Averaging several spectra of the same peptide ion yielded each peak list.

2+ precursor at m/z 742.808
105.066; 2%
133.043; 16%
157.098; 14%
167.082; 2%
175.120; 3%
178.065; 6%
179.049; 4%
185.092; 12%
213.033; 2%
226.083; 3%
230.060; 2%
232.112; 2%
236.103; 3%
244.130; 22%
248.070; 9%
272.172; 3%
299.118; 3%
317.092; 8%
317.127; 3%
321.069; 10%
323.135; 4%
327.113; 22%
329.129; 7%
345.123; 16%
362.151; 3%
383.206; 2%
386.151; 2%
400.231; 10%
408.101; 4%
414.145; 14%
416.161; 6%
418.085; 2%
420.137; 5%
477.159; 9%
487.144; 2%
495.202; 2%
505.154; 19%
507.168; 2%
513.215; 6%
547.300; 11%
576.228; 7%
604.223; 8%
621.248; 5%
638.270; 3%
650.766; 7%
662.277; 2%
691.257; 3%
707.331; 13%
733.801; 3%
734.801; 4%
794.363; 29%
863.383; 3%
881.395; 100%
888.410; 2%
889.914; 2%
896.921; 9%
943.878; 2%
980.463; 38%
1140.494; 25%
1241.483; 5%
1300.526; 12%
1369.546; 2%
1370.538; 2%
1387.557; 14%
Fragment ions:
- 244.130: y2+ +PQ
- 400.231: y3+ +R
- 547.300: y4+ +F
- 707.331: y5+ +C(cam)
- 794.363: y6+ +S
- 881.395: y7+ +S
- 980.463: y8+ +V
- 1140.494: y9+ +C(cam)
- 1300.526: y10+ +C(cam)
- 650.766: y10++
- 1387.557: y11+ +S
- 185.092: b2+ +PS
- 345.123: b3+ +C(cam)
- 505.154: b4+ +C(cam)
- 604.223: b5+ +V
- 691.257: b6+ +S
- 1241.483: b10+
- 621.248: b10++
- 383.206: y3-NH3+
- 863.383: y7-H2O+
- 1369.546: y11-H2O+
- 1370.538: y11-NH3+
- 167.082: b2-H2O+
- 327.113: b3-H2O+
- 487.144: b4-H2O+
- 157.098: a2+
- 317.127: a3+
- 477.159: a4+
- 576.228: a5+
- 733.801: precursor-H2O++
- 230.060: internal SC(cam)-H2O
- 248.070: internal SC(cam)
- 321.069: internal C(cam)C(cam)
- 408.101: internal SC(cam)C(cam)
- 420.137: internal C(cam)C(cam)V
- 507.168: internal SC(cam)C(cam)V
- 133.043: Imm-C(cam)
Proposed sequence: PSC(cam)C(cam)VSSC(cam)FRPQ, 99%
Mods: carbamidomethylation on C3, carbamidomethylation on C4 and carbamidomethylation on C8
Formula: C59H93N19O20S3
From protein: Keratin-associated protein 4-2 (KRTAP4-2, Q9BYR5)
Protein positions: 78-89

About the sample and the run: Sample source (organism): Homo sapiens. Precursors were fragmented using HCD.